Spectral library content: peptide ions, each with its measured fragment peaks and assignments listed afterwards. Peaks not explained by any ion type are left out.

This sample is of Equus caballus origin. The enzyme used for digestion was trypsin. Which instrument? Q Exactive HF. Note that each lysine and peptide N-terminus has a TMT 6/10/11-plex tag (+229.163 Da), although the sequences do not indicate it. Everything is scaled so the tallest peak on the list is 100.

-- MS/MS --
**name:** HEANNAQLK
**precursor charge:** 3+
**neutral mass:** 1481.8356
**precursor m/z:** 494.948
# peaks
376.275[100] "y1+"
489.359[91] "y2+"
230.170[62] "tag ion"
367.229[51] "b1+"
341.179[44] "b4++"
617.418[44] "y3+"
398.201[43] "b5++"
110.072[39] "imm H"
681.351[34] "b4+"
600.390[30] "y3-NH3+"
567.308[28] "b3+"
389.687[26] "b5-NH3++"
284.158[25] "b3++"
248.639[25] "b2++"
433.719[21] "b6++"
795.394[16] "b5+"
425.205[12] "b6-NH3++"
688.455[10] "y4+"
339.234[10] "a1+"
866.431[8] "b6+"
539.314[6] "a3+"
778.368[6] "b5-NH3+"
Certainty: 99%

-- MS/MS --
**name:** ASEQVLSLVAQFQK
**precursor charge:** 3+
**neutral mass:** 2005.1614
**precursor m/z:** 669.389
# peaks
645.340[100] "b4+"
744.408[78] "b5+"
926.513[60] "b7-H2O+"
504.334[60] "y2+"
376.275[59] "y1+"
651.402[57] "y3+"
230.170[46] "tag ion"
850.497[41] "y5+"
944.524[35] "b7+"
779.460[27] "y4+"
857.492[23] "b6+"
120.081[20] "imm F"
517.281[18] "b3+"
762.433[16] "y4-NH3+"
201.123[13] "internal LS"
487.307[13] "y2-NH3+"
1039.597[12] "b8-H2O+"
200.103[12] "internal AQ"
1057.608[12] "b8+"
183.113[10] "internal LS-H2O"
949.564[10] "y6+"
716.413[9] "a5+"
173.128[5] "internal LS-CO"
Certainty: 99%

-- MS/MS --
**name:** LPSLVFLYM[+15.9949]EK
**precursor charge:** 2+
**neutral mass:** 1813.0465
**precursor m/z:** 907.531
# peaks
230.170[100] "tag ion"
343.254[46] "b1+"
315.259[35] "a1+"
120.081[28] "imm F"
376.275[26] "y1+"
875.530[24] "precursor-CH4SO++"
1407.807[18] "y10-CH4SO+"
588.354[12] "y3-CH4SO+"
1011.571[10] "y6-CH4SO+"
739.490[10] "b5+"
751.418[9] "y4-CH4SO+"
640.422[8] "b4+"
864.502[8] "y5-CH4SO+"
505.317[8] "y2+"
298.175[7] "internal PSL"
886.564[6] "b6+"
999.644[6] "b7+"
136.076[6] "imm Y"
280.165[5] "internal PSL-H2O"
527.338[5] "b3+"
Certainty: 99%

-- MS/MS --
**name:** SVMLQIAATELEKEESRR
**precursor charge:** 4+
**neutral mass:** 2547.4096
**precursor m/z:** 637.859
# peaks
547.310[100] "b3+"
788.453[63] "b5+"
660.394[54] "b4+"
824.445[43] "y12++"
175.119[39] "y1+"
416.270[37] "b2+"
788.927[27] "y11++"
880.987[17] "y13++"
753.408[17] "y10++"
815.934[16] "y12-NH3++"
780.415[11] "y11-NH3++"
242.149[8] "internal LQ"
230.170[8] "tag ion"
549.966[8] "y12+++"
760.458[7] "a5+"
317.201[7] "b1+"
872.476[7] "y13-NH3++"
632.399[6] "a4+"
936.504[6] "y14-NH3++"
702.886[6] "y9++"
815.440[6] "y12-H2O++"
517.300[6] "y6++"
744.897[5] "y10-NH3++"
388.275[5] "a2+"
209.629[5] "y3++"
519.315[5] "a3+"
945.016[4] "y14++"
901.536[4] "b6+"
425.911[4] "y8+++"
Certainty: 99%